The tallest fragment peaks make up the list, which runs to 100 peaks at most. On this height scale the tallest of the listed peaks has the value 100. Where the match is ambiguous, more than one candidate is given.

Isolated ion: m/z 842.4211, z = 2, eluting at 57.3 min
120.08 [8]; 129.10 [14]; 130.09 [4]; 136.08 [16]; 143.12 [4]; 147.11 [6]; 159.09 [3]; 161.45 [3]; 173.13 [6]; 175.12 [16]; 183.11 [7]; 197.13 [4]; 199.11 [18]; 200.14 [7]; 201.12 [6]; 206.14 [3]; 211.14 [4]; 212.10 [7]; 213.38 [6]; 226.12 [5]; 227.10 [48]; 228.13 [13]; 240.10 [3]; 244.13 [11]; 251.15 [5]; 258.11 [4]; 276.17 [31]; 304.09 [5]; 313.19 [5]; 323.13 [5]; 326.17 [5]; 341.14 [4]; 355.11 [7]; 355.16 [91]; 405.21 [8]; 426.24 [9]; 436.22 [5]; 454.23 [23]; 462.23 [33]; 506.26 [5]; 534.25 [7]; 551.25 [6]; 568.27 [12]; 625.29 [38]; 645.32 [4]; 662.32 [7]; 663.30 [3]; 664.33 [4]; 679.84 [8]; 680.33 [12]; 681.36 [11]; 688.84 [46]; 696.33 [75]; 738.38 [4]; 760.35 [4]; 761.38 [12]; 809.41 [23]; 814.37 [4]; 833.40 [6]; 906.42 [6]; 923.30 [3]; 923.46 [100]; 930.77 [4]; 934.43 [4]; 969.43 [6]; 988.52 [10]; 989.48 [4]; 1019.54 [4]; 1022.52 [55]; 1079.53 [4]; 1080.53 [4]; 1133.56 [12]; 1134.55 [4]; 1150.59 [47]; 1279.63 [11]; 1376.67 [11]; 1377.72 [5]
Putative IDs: {"(-17.03)-QPVPEQVNIAYGETR": "99%"}
Mods: cyclisation to pyroglutamate on the N-terminus | Formula: C74H114N20O25 | Theoretical neutral mass: 1682.8264 Da | Precursor error: +0.7 ppm | Explained intensity: 78%
Ions assigned:
175.12: y1
276.17: y2
462.23: y4
625.29: y5
696.33: y6
809.41: y7
923.46: y8
1022.52: y9
1150.59: y10
1376.67: y12
688.84: y12++
738.38: y13++
405.21: b4
534.25: b5
662.32: b6
761.38: b7
988.52: b9
1279.63: b12
1133.56: y10-NH3
679.84: y12-H2O++
680.33: y12-NH3++
506.26: a5
197.13: int(PV)
199.11: int(PE-CO)
200.14: int(QV-CO)
227.10: int(PE)
228.13: int(QV)
240.10: int(EQ-H2O)
258.11: int(EQ)
355.16: int(PEQ)
454.23: int(VPEQ)
568.27: int(PEQVN)
681.36: int(PEQVNI)
136.08: immonium Y

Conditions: The analysed material came from Maribacter sp. MAR_2009_72. The sample: strain: MAR_2009_72 (DSM 29384); material: cells; medium: HaHa_100V with 0.3 g/L casamino acids; treatment: galactose; dose: 2 g/L; time: harvest at OD600 0.25. Cleavage enzyme: trypsin. Precursors were fragmented using HCD; instrument: Q Exactive HF.